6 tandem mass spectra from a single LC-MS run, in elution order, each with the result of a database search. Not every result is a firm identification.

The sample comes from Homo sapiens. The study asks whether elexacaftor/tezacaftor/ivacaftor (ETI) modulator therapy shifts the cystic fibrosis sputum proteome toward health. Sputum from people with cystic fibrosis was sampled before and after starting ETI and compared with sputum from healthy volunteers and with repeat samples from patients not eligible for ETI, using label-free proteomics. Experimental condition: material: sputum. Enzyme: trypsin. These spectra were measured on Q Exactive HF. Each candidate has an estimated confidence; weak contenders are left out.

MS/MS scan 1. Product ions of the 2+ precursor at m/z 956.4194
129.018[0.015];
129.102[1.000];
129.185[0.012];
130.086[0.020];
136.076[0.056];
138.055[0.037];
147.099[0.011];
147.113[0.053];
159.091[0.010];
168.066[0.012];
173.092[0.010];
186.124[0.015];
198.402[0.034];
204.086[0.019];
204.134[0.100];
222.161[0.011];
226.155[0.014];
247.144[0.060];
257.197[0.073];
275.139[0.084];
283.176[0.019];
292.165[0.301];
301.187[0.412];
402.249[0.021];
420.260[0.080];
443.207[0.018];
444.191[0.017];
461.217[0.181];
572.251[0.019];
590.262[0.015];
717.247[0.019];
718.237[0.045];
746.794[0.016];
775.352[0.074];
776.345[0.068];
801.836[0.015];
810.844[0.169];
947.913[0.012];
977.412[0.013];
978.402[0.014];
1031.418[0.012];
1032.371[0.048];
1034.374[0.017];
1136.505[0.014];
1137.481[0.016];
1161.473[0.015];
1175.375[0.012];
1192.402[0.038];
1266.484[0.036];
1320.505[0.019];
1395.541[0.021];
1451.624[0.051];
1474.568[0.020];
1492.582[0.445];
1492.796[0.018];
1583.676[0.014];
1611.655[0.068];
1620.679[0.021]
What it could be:
* YKKPEC[Carbamidomethyl]QSDWQ[Deamidated]C[Carbamidomethyl]PGK, very likely, 90%
* YKKPEC[Carbamidomethyl]Q[Deamidated]SDWQC[Carbamidomethyl]PGK, long shot, 5%
Same sequence; the site is what is uncertain.
Calculated monoisotopic mass: 1910.8291 Da
Explained peaks, assuming the first: 129.102 y(1)-H2O, 130.086 y(1)-NH3, 136.076 immonium Y, 147.113 y(1), 159.091 immonium W, 186.124 y(2)-H2O, 204.134 y(2), 226.155 KP internal, 257.197 KK internal, 275.139 b(2)-NH3, 283.176 y(3)-H2O, 292.165 b(2), 301.187 y(3), 402.249 b(3)-H2O, 420.260 b(3), 443.207 y(4)-H2O, 444.191 y(4)-NH3, 461.217 y(4), 590.262 y(5), 717.247 PEC[Carbamidomethyl]QSD internal, 746.794 y(12)^2, 776.345 y(6), 801.836 y(13)-H2O^2, 810.844 y(13)^2, 947.913 prec-NH3^2, 978.402 y(8), 1136.505 b(9), 1266.484 y(10), 1395.541 y(11), 1451.624 b(11), 1474.568 y(12)-H2O, 1492.582 y(12), 1611.655 b(12), 1620.679 y(13)

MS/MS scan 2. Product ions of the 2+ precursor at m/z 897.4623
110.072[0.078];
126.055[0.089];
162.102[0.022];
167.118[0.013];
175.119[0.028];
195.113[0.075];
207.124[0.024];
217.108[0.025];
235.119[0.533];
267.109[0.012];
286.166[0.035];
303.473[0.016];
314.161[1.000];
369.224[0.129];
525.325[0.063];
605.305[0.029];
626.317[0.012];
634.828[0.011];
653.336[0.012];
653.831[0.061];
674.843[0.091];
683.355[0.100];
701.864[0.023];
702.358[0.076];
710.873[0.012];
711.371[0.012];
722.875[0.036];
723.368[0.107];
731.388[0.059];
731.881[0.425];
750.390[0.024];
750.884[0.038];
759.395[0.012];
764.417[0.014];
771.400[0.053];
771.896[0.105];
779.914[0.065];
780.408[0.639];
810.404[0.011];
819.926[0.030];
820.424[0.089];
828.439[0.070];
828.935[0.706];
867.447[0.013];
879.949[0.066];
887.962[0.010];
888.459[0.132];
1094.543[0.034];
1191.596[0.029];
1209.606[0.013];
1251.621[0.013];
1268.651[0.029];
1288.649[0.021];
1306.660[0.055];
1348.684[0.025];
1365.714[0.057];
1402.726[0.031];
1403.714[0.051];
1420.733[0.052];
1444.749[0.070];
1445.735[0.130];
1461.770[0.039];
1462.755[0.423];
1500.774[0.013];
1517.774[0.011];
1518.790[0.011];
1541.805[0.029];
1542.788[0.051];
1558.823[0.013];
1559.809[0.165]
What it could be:
* HPPPPPFQ[Deamidated]NQQRPPR, toss-up, 55%
* HPPPPPFQNQQ[Deamidated]RPPR, long shot, 15%
* HPPPPPFQNQ[Deamidated]QRPPR, long shot, 15%
* HPPPPPFQN[Deamidated]QQRPPR, long shot, 10%
Same sequence; the site is what is uncertain.
Explained peaks, assuming the first: 110.072 immonium H, 167.118 PP-CO internal, 175.119 y(1), 195.113 PP internal, 207.124 a(2), 217.108 b(2)-H2O, 235.119 b(2), 314.161 b(3)-H2O, 369.224 y(3), 525.325 y(4), 626.317 y(10)-NH3^2, 634.828 y(10)^2, 674.843 y(11)-NH3^2, 683.355 y(11)^2, 723.368 y(12)-NH3^2, 731.881 y(12)^2, 764.417 y(6)-NH3, 771.896 y(13)-NH3^2, 780.408 y(13)^2, 810.404 b(14)^2, 820.424 y(14)-NH3^2, 828.935 y(14)^2, 888.459 prec-H2O^2, 1251.621 y(10)-NH3, 1268.651 y(10), 1348.684 y(11)-NH3, 1365.714 y(11), 1445.735 y(12)-NH3, 1462.755 y(12), 1542.788 y(13)-NH3, 1559.809 y(13)

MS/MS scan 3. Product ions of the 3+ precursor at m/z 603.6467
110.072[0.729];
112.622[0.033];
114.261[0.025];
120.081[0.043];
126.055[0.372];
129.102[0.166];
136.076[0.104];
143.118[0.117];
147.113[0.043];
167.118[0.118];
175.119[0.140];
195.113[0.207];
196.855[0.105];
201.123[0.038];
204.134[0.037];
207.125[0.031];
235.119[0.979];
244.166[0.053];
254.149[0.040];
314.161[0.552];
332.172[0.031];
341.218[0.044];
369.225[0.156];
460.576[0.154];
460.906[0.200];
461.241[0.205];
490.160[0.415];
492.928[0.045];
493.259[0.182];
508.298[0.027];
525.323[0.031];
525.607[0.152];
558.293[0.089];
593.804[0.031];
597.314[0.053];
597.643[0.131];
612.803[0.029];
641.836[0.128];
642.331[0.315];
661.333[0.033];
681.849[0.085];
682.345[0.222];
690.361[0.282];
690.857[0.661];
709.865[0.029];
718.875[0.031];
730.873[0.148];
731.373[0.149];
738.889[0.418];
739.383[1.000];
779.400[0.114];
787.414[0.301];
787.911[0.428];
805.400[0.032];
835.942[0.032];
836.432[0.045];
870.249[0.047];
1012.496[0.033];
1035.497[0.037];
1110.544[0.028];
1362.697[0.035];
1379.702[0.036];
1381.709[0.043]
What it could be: no peptide assigned

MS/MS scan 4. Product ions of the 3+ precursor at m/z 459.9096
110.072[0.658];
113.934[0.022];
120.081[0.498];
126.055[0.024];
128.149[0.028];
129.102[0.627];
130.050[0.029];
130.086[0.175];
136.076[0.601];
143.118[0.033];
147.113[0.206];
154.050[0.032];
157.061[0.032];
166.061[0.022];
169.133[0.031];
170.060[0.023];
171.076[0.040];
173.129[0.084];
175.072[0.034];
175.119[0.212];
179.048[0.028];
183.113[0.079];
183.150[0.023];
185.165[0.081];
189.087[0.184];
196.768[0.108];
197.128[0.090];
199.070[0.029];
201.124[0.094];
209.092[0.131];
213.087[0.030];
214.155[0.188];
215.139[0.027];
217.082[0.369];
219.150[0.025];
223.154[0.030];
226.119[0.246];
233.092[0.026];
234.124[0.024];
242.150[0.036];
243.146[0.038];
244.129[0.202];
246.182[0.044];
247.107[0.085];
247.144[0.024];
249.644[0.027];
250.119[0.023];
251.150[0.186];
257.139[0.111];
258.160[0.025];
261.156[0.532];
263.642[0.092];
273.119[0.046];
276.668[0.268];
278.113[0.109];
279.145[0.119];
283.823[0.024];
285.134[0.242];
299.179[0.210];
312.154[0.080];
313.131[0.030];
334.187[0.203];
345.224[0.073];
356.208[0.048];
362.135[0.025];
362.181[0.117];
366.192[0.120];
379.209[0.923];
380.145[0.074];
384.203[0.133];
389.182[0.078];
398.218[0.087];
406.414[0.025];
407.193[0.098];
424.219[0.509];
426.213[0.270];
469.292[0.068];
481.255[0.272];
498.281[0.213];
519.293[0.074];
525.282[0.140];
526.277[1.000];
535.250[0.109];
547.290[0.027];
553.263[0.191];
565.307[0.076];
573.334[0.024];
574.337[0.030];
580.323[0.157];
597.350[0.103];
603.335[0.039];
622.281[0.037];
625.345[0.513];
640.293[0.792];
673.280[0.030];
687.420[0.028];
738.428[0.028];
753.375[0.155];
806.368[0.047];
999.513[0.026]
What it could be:
* [Carbamidomethyl]-ALHFVISEYNK, likely, 70%
Explained peaks: 110.072 immonium H, 120.081 immonium F, 129.102 y(1)-H2O, 130.086 y(1)-NH3, 136.076 immonium Y, 147.113 y(1), 173.129 IS-CO internal, 183.113 IS-H2O internal, 189.087 SE-CO internal, 199.070 SE-H2O internal, 201.124 IS internal, 214.155 a(2), 217.082 SE internal, 219.150 FV-CO internal, 223.154 LH-CO internal, 242.150 b(2), 243.146 y(2)-H2O, 244.129 y(2)-NH3, 247.144 FV internal, 250.119 YN-CO internal, 251.150 LH internal, 257.139 HF-CO internal, 261.156 y(2), 263.642 b(4)^2, 278.113 YN internal, 285.134 HF internal, 362.135 SEY-H2O internal, 379.209 b(3), 380.145 SEY internal, 384.203 HFV internal, 398.218 LHF internal, 407.193 y(3)-NH3, 424.219 y(3), 498.281 a(4), 526.277 b(4), 535.250 y(4)-H2O, 553.263 y(4), 597.350 a(5), 622.281 y(5)-H2O, 625.345 b(5), 640.293 y(5), 738.428 b(6), 753.375 y(6), 999.513 y(8)

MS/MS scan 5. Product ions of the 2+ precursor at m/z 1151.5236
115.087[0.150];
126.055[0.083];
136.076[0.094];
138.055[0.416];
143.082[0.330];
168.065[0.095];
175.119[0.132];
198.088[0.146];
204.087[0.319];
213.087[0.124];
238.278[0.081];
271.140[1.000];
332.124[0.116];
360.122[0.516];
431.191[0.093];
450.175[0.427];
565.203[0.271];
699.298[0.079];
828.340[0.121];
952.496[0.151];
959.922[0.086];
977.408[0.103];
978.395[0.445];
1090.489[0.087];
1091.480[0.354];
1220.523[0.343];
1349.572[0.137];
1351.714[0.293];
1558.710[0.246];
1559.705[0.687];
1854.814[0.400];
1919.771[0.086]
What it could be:
* AAQLPDM[Oxidation]PLEELGQ[Deamidated]QVDC[Carbamidomethyl]DR, toss-up, 50%
* AAQLPDM[Oxidation]PLEELGQQ[Deamidated]VDC[Carbamidomethyl]DR, toss-up, 45%
Same sequence; the site is what is uncertain.
Explained peaks, assuming the first: 115.087 a(2), 143.082 b(2), 175.119 y(1), 213.087 PD internal, 271.140 b(3), 360.122 PDM[Oxidation] internal, 450.175 y(3), 565.203 y(4), 699.298 PDM[Oxidation]PLE internal, 959.922 y(16)^2, 978.395 y(8), 1091.480 y(9), 1220.523 y(10), 1349.572 y(11), 1559.705 y(13), 1854.814 y(16)-CH4SO

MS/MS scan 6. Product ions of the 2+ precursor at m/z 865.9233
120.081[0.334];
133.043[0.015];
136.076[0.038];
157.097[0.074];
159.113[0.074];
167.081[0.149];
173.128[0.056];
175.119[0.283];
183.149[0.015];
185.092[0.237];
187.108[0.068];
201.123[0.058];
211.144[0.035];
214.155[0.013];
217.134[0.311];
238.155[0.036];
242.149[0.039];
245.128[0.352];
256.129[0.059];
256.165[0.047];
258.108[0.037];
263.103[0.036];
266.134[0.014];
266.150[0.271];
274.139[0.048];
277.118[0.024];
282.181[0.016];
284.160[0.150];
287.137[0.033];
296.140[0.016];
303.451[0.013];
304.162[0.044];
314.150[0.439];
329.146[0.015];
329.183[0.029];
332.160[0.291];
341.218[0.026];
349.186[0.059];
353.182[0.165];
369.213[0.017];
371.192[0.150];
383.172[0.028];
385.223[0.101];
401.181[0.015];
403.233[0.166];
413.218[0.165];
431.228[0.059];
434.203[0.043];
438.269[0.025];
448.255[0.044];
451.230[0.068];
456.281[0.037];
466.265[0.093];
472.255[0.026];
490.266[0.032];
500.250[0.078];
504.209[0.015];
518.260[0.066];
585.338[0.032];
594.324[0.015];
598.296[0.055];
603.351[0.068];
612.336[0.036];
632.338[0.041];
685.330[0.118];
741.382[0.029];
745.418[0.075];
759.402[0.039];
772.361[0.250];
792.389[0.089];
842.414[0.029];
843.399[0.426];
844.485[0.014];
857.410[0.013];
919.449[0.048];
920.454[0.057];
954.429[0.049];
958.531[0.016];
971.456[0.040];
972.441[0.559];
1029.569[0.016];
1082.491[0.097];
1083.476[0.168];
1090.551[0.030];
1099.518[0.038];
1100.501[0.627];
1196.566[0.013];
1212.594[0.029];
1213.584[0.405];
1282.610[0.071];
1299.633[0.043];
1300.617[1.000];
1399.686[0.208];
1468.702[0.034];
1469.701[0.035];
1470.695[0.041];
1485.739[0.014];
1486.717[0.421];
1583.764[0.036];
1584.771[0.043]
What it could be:
* FPSVSLQEASSFFQ[Deamidated]R, near certain, 99%
Calculated monoisotopic mass: 1729.8312 Da
Explained peaks: 120.081 immonium F, 157.097 PS-CO internal, 159.113 SV-CO internal, 167.081 PS-H2O internal, 173.128 SL-CO internal, 175.119 y(1), 185.092 PS internal, 187.108 SV internal, 201.123 SL internal, 214.155 LQ-CO internal, 217.134 a(2), 242.149 LQ internal, 245.128 b(2), 256.129 SVS-H2O internal, 258.108 QE internal, 266.150 PSV-H2O internal, 274.139 SVS internal, 277.118 FQ[Deamidated] internal, 284.160 PSV internal, 287.137 y(2)-NH3, 304.162 y(2), 314.150 b(3)-H2O, 329.146 QEA internal, 329.183 SLQ internal, 332.160 b(3), 353.182 LQE-H2O internal, 371.192 LQE internal, 403.233 a(4), 413.218 b(4)-H2O, 431.228 b(4), 434.203 y(3)-NH3, 451.230 y(3), 490.266 a(5), 500.250 b(5)-H2O, 518.260 b(5), 598.296 y(4), 612.336 PSVSLQ internal, 685.330 y(5), 759.402 b(7), 772.361 y(6), 792.389 y(14)^2, 843.399 y(7), 857.410 prec-NH3^2, 954.429 y(8)-H2O, 972.441 y(8), 1082.491 y(9)-H2O, 1083.476 y(9)-NH3, 1100.501 y(9), 1196.566 y(10)-NH3, 1213.584 y(10), 1282.610 y(11)-H2O, 1300.617 y(11), 1399.686 y(12), 1468.702 y(13)-H2O, 1469.701 y(13)-NH3, 1470.695 y(13)-NH3 iso1, 1486.717 y(13), 1583.764 y(14), 1584.771 y(14) iso1